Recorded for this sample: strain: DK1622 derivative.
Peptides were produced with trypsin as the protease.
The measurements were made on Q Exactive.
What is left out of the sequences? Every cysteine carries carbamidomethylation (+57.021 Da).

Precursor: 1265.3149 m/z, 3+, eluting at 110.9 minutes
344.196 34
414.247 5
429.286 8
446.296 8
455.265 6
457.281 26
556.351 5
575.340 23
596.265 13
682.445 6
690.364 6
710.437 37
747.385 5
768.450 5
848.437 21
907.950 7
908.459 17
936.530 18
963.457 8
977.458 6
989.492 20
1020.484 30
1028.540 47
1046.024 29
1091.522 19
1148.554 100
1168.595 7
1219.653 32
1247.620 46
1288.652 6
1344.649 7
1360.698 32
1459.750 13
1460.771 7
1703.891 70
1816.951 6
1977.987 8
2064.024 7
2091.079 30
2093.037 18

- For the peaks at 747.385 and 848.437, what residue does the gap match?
  The distance between the peaks is 101.052, which fits the residue mass of threonine (T), 101.048.

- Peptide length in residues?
  Length: 36 residues.

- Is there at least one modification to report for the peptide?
  Yes. To report: deamidation on N31.

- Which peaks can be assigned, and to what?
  {"y4": 446.296, "y5": 575.340, "y6": 690.364, "y7": 747.385, "y8": 848.437, "y9": 963.457, "y10": 1020.484, "y11": 1091.522, "y12": 1148.554, "y13": 1247.620, "y14": 1360.698, "y15": 1459.750, "y17": 1703.891, "y18": 1816.951, "b6": 710.437, "b8": 936.530, "b11": 1219.653, "b17(2+)": 907.950, "b18": 1977.987, "b18(2+)": 989.492, "b19": 2091.079, "b19(2+)": 1046.024, "a6": 682.445, "internal PFV": 344.196, "internal PPFI": 455.265, "internal LPFV": 457.281, "internal PFVIV": 556.351, "internal PPSANE": 596.265}

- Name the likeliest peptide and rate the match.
  * RVPPFIPEPDAPPSANEYLPFVIVGAGDTGN(+0.98)ESLVK [near certain, 98%]